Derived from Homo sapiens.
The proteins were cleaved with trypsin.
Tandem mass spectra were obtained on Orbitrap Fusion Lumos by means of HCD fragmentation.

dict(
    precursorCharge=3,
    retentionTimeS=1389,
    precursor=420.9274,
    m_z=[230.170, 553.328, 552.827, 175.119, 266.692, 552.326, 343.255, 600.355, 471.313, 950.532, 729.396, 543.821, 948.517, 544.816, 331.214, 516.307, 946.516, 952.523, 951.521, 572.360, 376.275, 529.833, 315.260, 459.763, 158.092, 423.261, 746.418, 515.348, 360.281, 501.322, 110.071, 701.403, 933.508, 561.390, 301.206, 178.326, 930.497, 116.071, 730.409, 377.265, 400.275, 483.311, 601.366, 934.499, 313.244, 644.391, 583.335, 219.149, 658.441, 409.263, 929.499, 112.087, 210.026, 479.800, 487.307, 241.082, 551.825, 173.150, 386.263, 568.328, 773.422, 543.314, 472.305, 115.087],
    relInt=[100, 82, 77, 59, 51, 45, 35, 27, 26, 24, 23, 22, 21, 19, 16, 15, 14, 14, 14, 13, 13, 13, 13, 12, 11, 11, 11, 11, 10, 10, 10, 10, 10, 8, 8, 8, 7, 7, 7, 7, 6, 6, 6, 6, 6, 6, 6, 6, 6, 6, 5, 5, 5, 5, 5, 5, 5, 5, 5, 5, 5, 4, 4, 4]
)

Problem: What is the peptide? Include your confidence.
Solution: [TMT6plex]-AAVEEK[TMT6plex]R
Conf.: strong

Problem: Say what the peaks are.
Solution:
immonium R-NH3 112.087
y1-NH3 158.092
y1 175.119
whole tag 230.170
y2²⁺ 266.692
b1 301.206
y3²⁺ 331.214
b3 471.313
y2-NH3 515.348
a4 572.360
b4 600.355
y3-NH3 644.391
a5 701.403
b5 729.396

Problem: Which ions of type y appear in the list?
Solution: y1, y2 and y3.

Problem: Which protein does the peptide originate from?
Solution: MAP7 domain-containing protein 2 (MAP7D2, Q96T17), residues 110 to 116; it is shared, with other genes numbering 1.

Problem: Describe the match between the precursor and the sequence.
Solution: Since the calculated m/z is 420.9274, the error works out to 0.0 ppm.

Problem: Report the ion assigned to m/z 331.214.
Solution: Ion y3²⁺ is the peak at m/z 331.214: the last 3 residues (EKR), charge 2+.